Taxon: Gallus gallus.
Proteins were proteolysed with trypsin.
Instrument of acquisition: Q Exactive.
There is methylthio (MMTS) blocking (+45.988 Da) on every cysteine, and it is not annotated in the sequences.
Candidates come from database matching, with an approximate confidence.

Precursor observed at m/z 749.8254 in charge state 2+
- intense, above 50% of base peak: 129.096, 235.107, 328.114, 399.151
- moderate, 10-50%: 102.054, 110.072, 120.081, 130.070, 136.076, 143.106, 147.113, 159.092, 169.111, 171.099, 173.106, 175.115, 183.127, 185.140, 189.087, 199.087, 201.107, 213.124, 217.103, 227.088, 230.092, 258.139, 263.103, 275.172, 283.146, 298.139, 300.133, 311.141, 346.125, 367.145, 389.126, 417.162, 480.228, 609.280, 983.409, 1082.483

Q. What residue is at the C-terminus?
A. Residue: lysine (K).

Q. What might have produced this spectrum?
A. {"[+42.0106]-SDTAVDTSAEICAK": 0.99}

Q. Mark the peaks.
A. 147.113 -> y1+; 367.145 -> y3+; 480.228 -> y4+; 609.280 -> y5+; 983.409 -> y9+; 1082.483 -> y10+; 346.125 -> b3+; 417.162 -> b4+; 328.114 -> b3-H2O+; 399.151 -> b4-H2O+; 102.054 -> a1+

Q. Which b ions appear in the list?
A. b3 and b4.

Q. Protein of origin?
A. Prothymosin alpha (PTMA, A0A1D5PPP9), residues 2 to 15.

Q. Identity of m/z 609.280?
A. m/z 609.280 represents y5+, namely the last 5 residues (EICAK), charge 1+.